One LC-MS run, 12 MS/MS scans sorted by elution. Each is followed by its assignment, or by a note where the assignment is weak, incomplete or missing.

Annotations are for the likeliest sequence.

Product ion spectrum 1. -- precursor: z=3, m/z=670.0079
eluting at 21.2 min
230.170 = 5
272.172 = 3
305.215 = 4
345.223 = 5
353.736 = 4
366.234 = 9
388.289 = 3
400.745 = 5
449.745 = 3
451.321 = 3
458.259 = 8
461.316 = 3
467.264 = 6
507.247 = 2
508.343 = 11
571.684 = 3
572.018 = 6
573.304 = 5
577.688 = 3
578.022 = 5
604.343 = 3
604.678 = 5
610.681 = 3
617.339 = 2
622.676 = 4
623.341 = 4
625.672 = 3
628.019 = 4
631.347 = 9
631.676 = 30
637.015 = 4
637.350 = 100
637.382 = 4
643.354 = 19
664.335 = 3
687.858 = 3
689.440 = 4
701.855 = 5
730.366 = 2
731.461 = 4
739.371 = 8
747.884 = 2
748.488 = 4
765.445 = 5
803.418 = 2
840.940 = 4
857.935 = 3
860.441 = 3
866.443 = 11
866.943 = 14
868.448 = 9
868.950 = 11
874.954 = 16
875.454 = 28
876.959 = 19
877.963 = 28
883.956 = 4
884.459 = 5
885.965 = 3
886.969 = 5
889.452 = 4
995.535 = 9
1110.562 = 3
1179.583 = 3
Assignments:
m/z 451.321: y1
m/z 508.343: y2
m/z 637.382: y3
m/z 765.445: y4
m/z 995.535: y6
m/z 1110.562: y7
m/z 461.316: b1
m/z 731.461: b3
m/z 366.234: b3 2+
m/z 507.247: b5 2+
m/z 1179.583: y8-H3PO4
m/z 400.745: b4-H3PO4 2+
m/z 458.259: b5-H3PO4 2+
m/z 573.304: b7-H3PO4 2+
m/z 701.855: b9-H3PO4 2+
m/z 730.366: b10-H3PO4 2+
m/z 637.350: precursor-H3PO4 3+
m/z 664.335: precursor-NH3 3+
m/z 305.215: cleaved tag
Putative peptide: (+304.21)-RNRS(+79.97)DTEQEGK(+304.21) (firm)
Chemical formula: C66[13C]14H137N22[15N]4O31P | Backbone bonds with an ion: 8 of 10 | Order not shown by the fragments: N2-R3, T6-E7

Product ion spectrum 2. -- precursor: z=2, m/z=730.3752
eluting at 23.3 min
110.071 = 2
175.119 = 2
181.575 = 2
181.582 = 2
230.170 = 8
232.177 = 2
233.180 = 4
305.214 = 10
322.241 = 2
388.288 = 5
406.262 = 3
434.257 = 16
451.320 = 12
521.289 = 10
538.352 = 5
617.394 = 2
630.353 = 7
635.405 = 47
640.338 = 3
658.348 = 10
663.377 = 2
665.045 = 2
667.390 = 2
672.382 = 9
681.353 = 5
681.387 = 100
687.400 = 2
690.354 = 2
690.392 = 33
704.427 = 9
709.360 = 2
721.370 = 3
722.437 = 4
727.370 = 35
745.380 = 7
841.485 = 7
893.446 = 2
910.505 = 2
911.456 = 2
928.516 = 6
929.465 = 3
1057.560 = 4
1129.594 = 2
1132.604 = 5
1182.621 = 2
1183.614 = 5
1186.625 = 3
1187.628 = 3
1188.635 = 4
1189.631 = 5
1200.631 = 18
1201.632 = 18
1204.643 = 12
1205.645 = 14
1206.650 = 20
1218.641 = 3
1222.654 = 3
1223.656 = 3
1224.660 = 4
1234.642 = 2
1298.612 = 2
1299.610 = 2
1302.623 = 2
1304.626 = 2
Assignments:
m/z 451.320: y1
m/z 538.352: y2
m/z 635.405: y3
m/z 434.257: b1
m/z 521.289: b2
m/z 658.348: b3
m/z 617.394: y3-H2O
m/z 704.427: y4-H3PO4
m/z 841.485: y5-H3PO4
m/z 928.516: y6-H3PO4
m/z 640.338: b3-H2O
m/z 727.370: b4-H3PO4
m/z 911.456: b6-H3PO4
m/z 406.262: a1
m/z 630.353: a3
m/z 681.387: precursor-H3PO4 2+
m/z 721.370: precursor-H2O 2+
m/z 110.071: H immonium
m/z 305.214: cleaved tag
Putative peptide: (+304.21)-ESHS(+79.97)PSK(+304.21) (firm)
Chemical formula: C47[13C]14H101N12[15N]4O22P | Backbone bonds with an ion: 6 of 6 | Order not shown by the fragments: none

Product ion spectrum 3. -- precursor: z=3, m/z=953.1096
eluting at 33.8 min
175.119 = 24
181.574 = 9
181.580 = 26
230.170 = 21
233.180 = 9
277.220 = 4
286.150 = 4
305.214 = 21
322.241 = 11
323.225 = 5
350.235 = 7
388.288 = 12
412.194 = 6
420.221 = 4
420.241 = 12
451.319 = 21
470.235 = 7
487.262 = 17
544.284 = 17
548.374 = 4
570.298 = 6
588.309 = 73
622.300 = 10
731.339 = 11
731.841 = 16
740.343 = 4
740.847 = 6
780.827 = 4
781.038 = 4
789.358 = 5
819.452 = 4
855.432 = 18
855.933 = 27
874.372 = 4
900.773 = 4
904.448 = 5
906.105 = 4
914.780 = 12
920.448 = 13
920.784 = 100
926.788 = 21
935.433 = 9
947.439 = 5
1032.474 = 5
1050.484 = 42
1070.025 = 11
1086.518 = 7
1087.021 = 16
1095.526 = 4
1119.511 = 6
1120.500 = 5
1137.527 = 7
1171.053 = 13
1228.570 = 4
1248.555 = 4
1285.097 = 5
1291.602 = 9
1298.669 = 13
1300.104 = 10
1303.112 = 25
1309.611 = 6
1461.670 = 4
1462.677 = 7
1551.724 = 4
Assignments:
m/z 175.119: y1
m/z 487.262: y4
m/z 588.309: y5
m/z 1050.484: y9
m/z 420.241: b1
m/z 622.300: b3
m/z 1298.669: b6
m/z 286.150: y2-NH3
m/z 470.235: y4-NH3
m/z 570.298: y5-H2O
m/z 1032.474: y9-H2O
m/z 1119.511: y10-H3PO4
m/z 1248.555: y11-H3PO4
m/z 1461.670: y13-H3PO4
m/z 731.339: y13-H3PO4 2+
m/z 855.432: b10-H3PO4 2+
m/z 1086.518: b14-H3PO4 2+
m/z 920.448: precursor-H3PO4 3+
m/z 947.439: precursor-NH3 3+
m/z 305.214: cleaved tag
m/z 731.841: y13-H3PO4 2+ M+1
m/z 855.933: b10-H3PO4 2+ M+1
m/z 1087.021: b14-H3PO4 2+ M+1
m/z 1462.677: y13-H3PO4 M+1
Putative peptide: (+304.21)-DSDK(+304.21)EDGRES(+79.97)PSYDTPSQR (firm)
Chemical formula: C102[13C]14H184N29[15N]4O48P | Backbone bonds with an ion: 7 of 18 | Order not shown by the fragments: S2-D3, K4-D6, G7-S10, P11-D14, P16-Q18

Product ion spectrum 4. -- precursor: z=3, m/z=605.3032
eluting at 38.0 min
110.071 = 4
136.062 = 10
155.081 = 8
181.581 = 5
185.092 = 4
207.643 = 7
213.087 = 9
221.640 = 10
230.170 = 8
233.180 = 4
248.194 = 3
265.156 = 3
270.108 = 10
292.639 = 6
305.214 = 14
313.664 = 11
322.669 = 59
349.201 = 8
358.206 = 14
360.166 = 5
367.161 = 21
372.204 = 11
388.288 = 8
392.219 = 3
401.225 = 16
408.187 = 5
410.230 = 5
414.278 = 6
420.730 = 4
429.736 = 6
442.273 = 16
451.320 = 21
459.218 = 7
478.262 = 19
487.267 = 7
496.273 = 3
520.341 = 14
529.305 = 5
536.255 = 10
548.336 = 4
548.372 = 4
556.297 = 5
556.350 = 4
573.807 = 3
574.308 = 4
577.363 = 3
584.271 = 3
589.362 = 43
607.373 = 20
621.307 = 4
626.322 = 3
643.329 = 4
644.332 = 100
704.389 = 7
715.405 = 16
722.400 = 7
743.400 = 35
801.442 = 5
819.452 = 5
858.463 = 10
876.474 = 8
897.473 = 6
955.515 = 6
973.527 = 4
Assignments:
m/z 451.320: y1
m/z 459.218: y5 2+
m/z 536.255: y7 2+
m/z 442.273: b1
m/z 221.640: b1 2+
m/z 529.305: b2
m/z 265.156: b2 2+
m/z 644.332: b3
m/z 322.669: b3 2+
m/z 743.400: b4
m/z 372.204: b4 2+
m/z 420.730: b5 2+
m/z 897.473: b6
m/z 520.341: y2-H3PO4
m/z 607.373: y3-H3PO4
m/z 722.400: y4-H3PO4
m/z 819.452: y5-H3PO4
m/z 410.230: y5-H3PO4 2+
m/z 876.474: y6-H3PO4
m/z 973.527: y7-H3PO4
m/z 487.267: y7-H3PO4 2+
m/z 626.322: b3-H2O
m/z 313.664: b3-H2O 2+
m/z 414.278: a1
m/z 715.405: a4
m/z 155.081: int. PG
m/z 185.092: int. PD-CO
m/z 213.087: int. PD
m/z 270.108: int. GPD
m/z 367.161: int. PGPD
m/z 110.071: H immonium
m/z 305.214: cleaved tag
Putative peptide: (+304.21)-HSDVPGPDSS(+79.97)K(+304.21) (good)
Chemical formula: C62[13C]14H123N16[15N]4O28P | Backbone bonds with an ion: 7 of 10 | Order not shown by the fragments: P7-S10

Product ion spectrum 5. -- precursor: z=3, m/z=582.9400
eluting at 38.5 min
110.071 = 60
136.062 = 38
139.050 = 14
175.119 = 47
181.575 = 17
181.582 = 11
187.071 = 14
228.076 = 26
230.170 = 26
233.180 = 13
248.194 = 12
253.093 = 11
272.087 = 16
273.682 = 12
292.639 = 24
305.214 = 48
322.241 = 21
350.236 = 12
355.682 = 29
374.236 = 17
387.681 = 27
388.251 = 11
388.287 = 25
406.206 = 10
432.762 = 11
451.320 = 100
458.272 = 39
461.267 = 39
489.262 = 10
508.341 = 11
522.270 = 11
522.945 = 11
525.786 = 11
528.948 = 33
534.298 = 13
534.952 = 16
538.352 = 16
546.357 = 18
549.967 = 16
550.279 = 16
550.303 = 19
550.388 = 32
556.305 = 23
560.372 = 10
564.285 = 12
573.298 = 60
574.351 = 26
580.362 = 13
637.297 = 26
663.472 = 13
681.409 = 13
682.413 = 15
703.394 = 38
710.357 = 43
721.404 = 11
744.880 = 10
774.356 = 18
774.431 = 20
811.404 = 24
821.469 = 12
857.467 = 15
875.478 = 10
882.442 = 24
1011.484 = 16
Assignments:
m/z 175.119: y1
m/z 522.270: y4
m/z 637.297: y5
m/z 774.356: y6
m/z 387.681: y6 2+
m/z 458.272: y4-CH4SO
m/z 573.298: y5-CH4SO
m/z 710.357: y6-CH4SO
m/z 355.682: y6-CH4SO 2+
m/z 811.404: y7-CH4SO
m/z 882.442: y8-CH4SO
m/z 1011.484: y9-CH4SO
m/z 461.267: b2-H3PO4
m/z 574.351: b3-H3PO4
m/z 703.394: b4-H3PO4
m/z 774.431: b5-H3PO4
m/z 875.478: b6-H3PO4
m/z 564.285: b8-H3PO4 2+
m/z 550.279: precursor-H3PO4 3+
m/z 110.071: H immonium
m/z 305.214: cleaved tag
Putative peptide: (+304.21)-S(+79.97)SLEATHDM(+15.99)VTR (fair) or (+304.21)-SS(+79.97)LEATHDM(+15.99)VTR (speculative)
These differ only in where the modification sits.

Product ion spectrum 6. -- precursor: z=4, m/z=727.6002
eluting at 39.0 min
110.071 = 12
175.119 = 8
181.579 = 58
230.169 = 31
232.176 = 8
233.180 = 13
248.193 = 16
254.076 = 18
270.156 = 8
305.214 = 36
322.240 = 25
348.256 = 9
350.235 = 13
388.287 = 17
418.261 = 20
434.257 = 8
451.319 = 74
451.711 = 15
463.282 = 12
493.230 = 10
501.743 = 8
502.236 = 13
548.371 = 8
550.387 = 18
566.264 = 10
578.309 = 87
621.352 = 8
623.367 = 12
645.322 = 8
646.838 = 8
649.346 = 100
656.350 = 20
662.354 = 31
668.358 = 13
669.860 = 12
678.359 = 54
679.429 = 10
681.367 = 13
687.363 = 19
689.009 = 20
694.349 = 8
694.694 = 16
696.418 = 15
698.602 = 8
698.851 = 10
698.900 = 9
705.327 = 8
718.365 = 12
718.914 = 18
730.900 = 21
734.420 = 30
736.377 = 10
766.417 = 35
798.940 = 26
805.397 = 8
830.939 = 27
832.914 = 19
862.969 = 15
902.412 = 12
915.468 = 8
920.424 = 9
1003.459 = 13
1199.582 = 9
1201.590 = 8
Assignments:
m/z 451.319: y1
m/z 550.387: y2
m/z 679.429: y3
m/z 681.367: y9 2+
m/z 730.900: y10 2+
m/z 766.417: y11 2+
m/z 830.939: y12 2+
m/z 463.282: b2
m/z 578.309: b3
m/z 649.346: b4
m/z 736.377: b5
m/z 698.900: y10-CH4SO 2+
m/z 734.420: y11-CH4SO 2+
m/z 798.940: y12-CH4SO 2+
m/z 718.365: b5-H2O
m/z 805.397: b6-H3PO4
m/z 920.424: b7-H3PO4
m/z 621.352: a4
m/z 110.071: H immonium
m/z 305.214: cleaved tag
Putative peptide: (+304.21)-GTDASS(+79.97)DTQEAVNRHGAM(+15.99)EVK(+304.21) (fair) or (+304.21)-GTDASSDT(+79.97)QEAVNRHGAM(+15.99)EVK(+304.21) (speculative)
These differ only in where the modification sits.

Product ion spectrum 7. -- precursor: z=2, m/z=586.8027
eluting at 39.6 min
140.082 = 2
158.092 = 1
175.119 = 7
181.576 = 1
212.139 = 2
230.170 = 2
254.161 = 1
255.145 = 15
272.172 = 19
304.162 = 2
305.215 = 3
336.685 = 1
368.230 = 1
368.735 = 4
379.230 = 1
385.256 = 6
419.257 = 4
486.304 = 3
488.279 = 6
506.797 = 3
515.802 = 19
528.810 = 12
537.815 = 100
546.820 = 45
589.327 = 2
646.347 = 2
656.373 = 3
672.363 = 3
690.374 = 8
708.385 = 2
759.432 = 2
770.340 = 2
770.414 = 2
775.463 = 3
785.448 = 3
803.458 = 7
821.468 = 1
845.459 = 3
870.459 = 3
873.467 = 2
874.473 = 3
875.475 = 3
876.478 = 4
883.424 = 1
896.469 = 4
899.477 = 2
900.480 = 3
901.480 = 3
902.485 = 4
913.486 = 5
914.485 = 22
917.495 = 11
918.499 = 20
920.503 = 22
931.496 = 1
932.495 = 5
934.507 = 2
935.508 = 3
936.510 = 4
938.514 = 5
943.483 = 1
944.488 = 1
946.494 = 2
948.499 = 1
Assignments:
m/z 175.119: y1
m/z 272.172: y2
m/z 385.256: y3
m/z 486.304: y4
m/z 419.257: b1
m/z 158.092: y1-NH3
m/z 254.161: y2-H2O
m/z 255.145: y2-NH3
m/z 368.230: y3-NH3
m/z 656.373: y6-H3PO4
m/z 488.279: b2-H3PO4
m/z 589.327: b3-H3PO4
m/z 690.374: b4-H3PO4
m/z 770.340: b4-H2O
m/z 803.458: b5-H3PO4
m/z 883.424: b5-H2O
m/z 537.815: precursor-H3PO4 2+
m/z 305.215: cleaved tag
Putative peptide: (+304.21)-NS(+79.97)TTLPR (good) or (+304.21)-NST(+79.97)TLPR (speculative)
These differ only in where the modification sits.
Chemical formula: C40[13C]7H83N12[15N]2O18P | Backbone bonds with an ion: 5 of 6 | Order not shown by the fragments: S2-T3

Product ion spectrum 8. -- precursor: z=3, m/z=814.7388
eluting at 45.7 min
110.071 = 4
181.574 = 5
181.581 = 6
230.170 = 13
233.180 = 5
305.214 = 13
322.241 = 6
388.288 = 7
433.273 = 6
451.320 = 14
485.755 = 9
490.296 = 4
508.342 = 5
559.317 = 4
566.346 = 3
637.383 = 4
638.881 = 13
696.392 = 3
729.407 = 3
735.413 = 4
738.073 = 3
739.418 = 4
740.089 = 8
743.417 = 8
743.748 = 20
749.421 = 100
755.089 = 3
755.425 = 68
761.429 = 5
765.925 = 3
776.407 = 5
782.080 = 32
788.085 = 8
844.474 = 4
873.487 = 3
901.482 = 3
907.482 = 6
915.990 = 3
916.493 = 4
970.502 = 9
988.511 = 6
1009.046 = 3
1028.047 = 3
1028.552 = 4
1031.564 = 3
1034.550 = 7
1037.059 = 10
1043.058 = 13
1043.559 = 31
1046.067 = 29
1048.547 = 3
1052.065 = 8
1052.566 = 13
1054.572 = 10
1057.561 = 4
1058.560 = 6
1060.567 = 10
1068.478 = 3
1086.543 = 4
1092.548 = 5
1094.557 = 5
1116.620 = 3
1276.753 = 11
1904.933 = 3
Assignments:
m/z 451.320: y1
m/z 508.342: y2
m/z 637.383: y3
m/z 1276.753: y9
m/z 638.881: y9 2+
m/z 433.273: b1
m/z 490.296: b2
m/z 844.474: y13-H3PO4 2+
m/z 559.317: b3-H3PO4
m/z 901.482: b6-H3PO4
m/z 1068.478: b7-H3PO4
m/z 782.080: precursor-H3PO4 3+
m/z 305.214: cleaved tag
Putative peptide: (+304.21)-QGS(+79.97)GRES(+79.97)PSLVSREGK(+304.21) (firm)
Chemical formula: C83[13C]14H168N26[15N]4O38P2 | Backbone bonds with an ion: 6 of 15 | Order not shown by the fragments: S3-S7, P8-R13

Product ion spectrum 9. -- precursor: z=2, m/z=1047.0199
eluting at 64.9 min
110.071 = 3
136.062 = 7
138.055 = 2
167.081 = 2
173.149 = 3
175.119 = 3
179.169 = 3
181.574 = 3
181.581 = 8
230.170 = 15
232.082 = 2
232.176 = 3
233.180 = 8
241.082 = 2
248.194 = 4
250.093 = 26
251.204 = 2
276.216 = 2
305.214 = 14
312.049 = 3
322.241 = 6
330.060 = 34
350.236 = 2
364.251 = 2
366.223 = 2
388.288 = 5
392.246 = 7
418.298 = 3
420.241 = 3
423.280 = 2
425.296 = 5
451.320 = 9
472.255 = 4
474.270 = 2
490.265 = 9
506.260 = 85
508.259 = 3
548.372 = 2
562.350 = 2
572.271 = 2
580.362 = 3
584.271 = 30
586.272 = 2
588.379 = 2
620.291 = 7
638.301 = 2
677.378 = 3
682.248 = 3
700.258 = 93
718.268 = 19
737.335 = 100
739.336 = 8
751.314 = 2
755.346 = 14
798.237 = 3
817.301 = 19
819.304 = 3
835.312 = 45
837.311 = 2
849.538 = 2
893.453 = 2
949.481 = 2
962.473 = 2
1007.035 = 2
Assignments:
m/z 451.320: y1
m/z 580.362: y2
m/z 392.246: b1
m/z 677.378: y3-H2O
m/z 893.453: y5-H2O
m/z 739.336: b4-H2O
m/z 949.481: b6-H2O
m/z 364.251: a1
m/z 562.350: a3
m/z 305.214: cleaved tag
Putative peptide: (+304.21)-SPTS(+79.97)PIQSTDDEK(+304.21) (tentative) or (+304.21)-SPT(+79.97)SPIQSTDDEK(+304.21) (speculative) or (+304.21)-SPTSPIQST(+79.97)DDEK(+304.21) (speculative)
These differ only in where the modification sits.

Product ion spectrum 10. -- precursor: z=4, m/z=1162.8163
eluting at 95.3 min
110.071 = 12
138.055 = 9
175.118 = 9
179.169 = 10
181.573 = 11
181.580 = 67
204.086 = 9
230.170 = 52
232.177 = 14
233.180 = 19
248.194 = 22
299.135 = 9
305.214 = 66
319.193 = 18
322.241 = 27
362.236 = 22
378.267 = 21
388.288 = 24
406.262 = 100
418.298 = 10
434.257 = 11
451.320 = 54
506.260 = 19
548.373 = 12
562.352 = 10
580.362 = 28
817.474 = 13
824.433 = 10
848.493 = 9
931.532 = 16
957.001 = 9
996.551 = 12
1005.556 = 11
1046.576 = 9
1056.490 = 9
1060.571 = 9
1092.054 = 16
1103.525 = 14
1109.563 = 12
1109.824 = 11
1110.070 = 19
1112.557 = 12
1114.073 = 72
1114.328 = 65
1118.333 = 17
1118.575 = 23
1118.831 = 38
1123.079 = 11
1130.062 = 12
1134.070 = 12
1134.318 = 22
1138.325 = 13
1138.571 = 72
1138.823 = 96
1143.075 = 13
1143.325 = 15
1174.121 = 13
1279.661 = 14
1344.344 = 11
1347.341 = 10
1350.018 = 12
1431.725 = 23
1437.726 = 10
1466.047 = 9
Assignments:
m/z 451.320: y1
m/z 580.362: y2
m/z 824.433: y4
m/z 406.262: b1
m/z 817.474: b5
m/z 1005.556: b7
m/z 848.493: b13 2+
m/z 1109.563: b17 2+
m/z 562.352: y2-H2O
m/z 931.532: b15-H3PO4 2+
m/z 1060.571: b17-H3PO4 2+
m/z 1279.661: b21-H3PO4 2+
m/z 378.267: a1
m/z 1138.325: precursor-H3PO4 4+
m/z 299.135: int. PNS
m/z 305.214: cleaved tag
m/z 1110.070: b17 2+ M+1
Putative peptide: (+304.21)-TPNSISTLPPARRPS(+79.97)EEPEPDY(+79.97)EAIQTLNREDEK(+304.21) (tentative) or (+304.21)-TPNSISTLPPARRPS(+79.97)EEPEPDYEAIQT(+79.97)LNREDEK(+304.21) (tentative)
These differ only in where the modification sits.

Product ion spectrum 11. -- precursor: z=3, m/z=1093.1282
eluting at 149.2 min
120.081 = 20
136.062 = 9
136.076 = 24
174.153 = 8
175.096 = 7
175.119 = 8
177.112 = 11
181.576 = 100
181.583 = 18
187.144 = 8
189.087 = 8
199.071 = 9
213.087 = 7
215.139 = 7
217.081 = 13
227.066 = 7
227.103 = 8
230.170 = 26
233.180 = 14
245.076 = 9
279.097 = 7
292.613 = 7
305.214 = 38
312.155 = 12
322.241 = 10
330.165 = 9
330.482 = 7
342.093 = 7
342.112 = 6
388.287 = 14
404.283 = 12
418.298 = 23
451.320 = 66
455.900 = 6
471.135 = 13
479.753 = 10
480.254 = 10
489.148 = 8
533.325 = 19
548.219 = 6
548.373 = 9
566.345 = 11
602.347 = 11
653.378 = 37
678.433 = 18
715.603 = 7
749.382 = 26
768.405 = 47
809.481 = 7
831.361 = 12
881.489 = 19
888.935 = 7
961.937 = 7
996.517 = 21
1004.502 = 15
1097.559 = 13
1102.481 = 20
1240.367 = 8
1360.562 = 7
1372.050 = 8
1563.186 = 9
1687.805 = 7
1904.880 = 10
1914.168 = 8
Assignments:
m/z 451.320: y1
m/z 566.345: y2
m/z 653.378: y3
m/z 768.405: y4
m/z 881.489: y5
m/z 996.517: y6
m/z 1097.559: y7
m/z 418.298: b1
m/z 533.325: b2
m/z 602.347: b3-H3PO4
m/z 749.382: b4-H3PO4
m/z 1102.481: b7-H3PO4
m/z 1360.562: b9-H3PO4
m/z 312.155: int. DTL-H2O
m/z 330.165: int. DTL
m/z 489.148: int. EEDD
m/z 136.076: Y immonium
m/z 305.214: cleaved tag
Putative peptide: (+304.21)-LDS(+79.97)M(+15.99)SS(+79.97)VEEDDYDTLTDIDSDK(+304.21) (tentative) or (+304.21)-LDS(+79.97)M(+15.99)S(+79.97)SVEEDDYDTLTDIDSDK(+304.21) (speculative) or (+304.21)-LDSM(+15.99)S(+79.97)S(+79.97)VEEDDYDTLTDIDSDK(+304.21) (speculative)
These differ only in where the modification sits.

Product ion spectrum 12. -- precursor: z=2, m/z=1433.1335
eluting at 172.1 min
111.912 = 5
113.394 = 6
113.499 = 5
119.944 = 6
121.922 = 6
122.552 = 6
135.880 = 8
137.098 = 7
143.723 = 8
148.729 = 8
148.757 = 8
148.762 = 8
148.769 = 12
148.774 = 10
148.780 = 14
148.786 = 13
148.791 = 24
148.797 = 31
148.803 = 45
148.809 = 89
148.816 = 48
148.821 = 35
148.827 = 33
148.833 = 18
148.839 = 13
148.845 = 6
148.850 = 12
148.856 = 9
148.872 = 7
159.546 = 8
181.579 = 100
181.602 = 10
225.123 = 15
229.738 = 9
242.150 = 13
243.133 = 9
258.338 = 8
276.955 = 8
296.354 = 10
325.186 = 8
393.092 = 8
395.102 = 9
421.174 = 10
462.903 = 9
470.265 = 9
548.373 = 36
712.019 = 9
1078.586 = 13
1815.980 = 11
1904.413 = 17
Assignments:
m/z 548.373: y2
m/z 243.133: b2
m/z 1078.586: y8-H3PO4
m/z 225.123: b2-H2O
Putative peptide: (+42.01)-SLQYGAEETPLAGS(+79.97)YGAADS(+79.97)FPK(+304.21) (speculative) or (+42.01)-SLQYGAEETPLAGSY(+79.97)GAADS(+79.97)FPK(+304.21) (speculative) or (+42.01)-SLQYGAEET(+79.97)PLAGSYGAADS(+79.97)FPK(+304.21) (speculative)
These differ only in where the modification sits.

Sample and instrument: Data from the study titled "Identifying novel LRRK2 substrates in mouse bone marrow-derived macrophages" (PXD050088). Biological source: Mus musculus. Conditions of this sample: material: bone marrow-derived macrophages. Proteins were proteolysed with trypsin. Run on Orbitrap Eclipse, fragmented with HCD.